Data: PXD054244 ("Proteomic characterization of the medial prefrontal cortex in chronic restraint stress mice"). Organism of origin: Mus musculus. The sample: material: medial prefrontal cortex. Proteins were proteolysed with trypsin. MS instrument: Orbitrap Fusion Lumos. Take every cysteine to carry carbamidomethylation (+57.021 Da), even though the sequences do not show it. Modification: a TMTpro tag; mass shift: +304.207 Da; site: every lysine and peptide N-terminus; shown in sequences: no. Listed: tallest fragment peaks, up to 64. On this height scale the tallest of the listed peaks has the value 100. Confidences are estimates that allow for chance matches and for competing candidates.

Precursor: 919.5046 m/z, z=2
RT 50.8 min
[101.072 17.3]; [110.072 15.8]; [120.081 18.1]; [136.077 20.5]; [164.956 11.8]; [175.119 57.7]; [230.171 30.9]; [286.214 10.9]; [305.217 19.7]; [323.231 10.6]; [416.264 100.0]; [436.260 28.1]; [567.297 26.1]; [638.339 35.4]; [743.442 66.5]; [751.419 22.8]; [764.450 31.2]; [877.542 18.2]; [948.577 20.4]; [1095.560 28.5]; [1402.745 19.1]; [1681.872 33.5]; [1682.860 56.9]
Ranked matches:
  MMALQTDIVDLQR - high, 90%
Modified residues: only the fixed ones
Theoretical neutral mass: 1836.9762 Da
Share of listed intensity explained: 60%
Bond coverage: 7 of 12
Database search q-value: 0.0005
Protein: Inhibitor of nuclear factor kappa-B kinase subunit beta (Ikbkb, O88351)
Protein positions: 537-549
Protein's organism: Mus musculus
Order taken from the database: Q5-D7, I8-D10, L11-Q12
Matched peaks:
[101.072 17.3] Imm-Q; [110.072 15.8] n/a; [120.081 18.1] n/a; [136.077 20.5] n/a; [164.956 11.8] n/a; [175.119 57.7] y1+; [230.171 30.9] n/a; [286.214 10.9] n/a; [305.217 19.7] cleaved tag; [323.231 10.6] n/a; [416.264 100.0] y3+; [436.260 28.1] b1+; [567.297 26.1] b2+; [638.339 35.4] b3+; [743.442 66.5] y6+; [751.419 22.8] b4+; [764.450 31.2] n/a; [877.542 18.2] n/a; [948.577 20.4] n/a; [1095.560 28.5] b7+; [1402.745 19.1] y12+; [1681.872 33.5] n/a; [1682.860 56.9] n/a